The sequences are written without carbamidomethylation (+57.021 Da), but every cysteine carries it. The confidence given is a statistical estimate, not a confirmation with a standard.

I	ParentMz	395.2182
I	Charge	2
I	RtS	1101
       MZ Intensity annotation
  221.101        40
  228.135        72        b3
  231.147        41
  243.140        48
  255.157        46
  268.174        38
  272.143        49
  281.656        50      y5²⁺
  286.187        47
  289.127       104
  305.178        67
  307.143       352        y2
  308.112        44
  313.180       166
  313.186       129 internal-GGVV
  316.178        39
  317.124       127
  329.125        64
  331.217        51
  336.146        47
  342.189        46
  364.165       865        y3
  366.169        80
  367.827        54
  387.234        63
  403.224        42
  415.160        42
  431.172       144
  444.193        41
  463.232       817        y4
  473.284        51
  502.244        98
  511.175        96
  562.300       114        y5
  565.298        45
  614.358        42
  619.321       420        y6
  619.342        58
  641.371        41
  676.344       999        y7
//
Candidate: LGGVVGCK
P(correct): 99%
Calculated mass: 788.4215 Da; Precursor mass error: +0.5 ppm; Share of listed intensity explained: 66%; Bond coverage: 6 of 7; Source protein: SH3 domain protein (CCNA_03169, A0A0H3CAX6); Protein's organism: Caulobacter vibrioides; Neutral mass: 788.422 Da; Order not fixed by the main ion series: C7-K8

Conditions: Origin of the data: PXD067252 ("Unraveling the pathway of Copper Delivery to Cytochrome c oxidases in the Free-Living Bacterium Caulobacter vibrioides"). Sample from Caulobacter vibrioides NA1000. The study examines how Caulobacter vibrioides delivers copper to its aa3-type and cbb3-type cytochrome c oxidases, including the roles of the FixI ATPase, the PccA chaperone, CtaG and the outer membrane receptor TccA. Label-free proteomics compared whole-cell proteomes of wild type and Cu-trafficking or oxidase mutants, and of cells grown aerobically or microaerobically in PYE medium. Conditions of this sample: strain: NA1000; material: whole cells. enzyme=trypsin. Note that the instrument was timsTOF Pro.